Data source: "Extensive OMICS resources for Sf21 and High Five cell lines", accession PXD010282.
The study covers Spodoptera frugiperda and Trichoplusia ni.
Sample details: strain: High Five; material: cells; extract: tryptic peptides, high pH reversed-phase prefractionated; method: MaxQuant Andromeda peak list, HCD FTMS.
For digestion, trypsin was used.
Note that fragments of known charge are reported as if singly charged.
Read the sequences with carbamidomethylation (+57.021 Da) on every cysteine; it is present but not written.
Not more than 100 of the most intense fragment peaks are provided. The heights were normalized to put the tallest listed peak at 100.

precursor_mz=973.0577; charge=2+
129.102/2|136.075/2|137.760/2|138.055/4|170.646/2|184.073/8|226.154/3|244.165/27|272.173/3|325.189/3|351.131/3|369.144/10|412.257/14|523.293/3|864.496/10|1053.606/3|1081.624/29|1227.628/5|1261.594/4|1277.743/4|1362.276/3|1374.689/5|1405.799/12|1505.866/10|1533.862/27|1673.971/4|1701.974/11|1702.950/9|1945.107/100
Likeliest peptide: LATQLRGPLMPVQQPAPK [good]
Molecular formula: C87H149N25O23S
Error: +1.5 ppm
Explained intensity: 76%
Bonds covered: 5 of 17
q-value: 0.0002
Fragment ions:
precursor+ 1945.107
b10+ 1081.624
y2+ 244.165
b14+ 1533.862
y4+ 412.257
b13+ 1405.799
a14+ 1505.866
y8+ 864.496
b12+ 1277.743
y2-H2O+ 226.154
int PVQ 325.189
y5-NH3+ 523.293
y1-H2O+ 129.102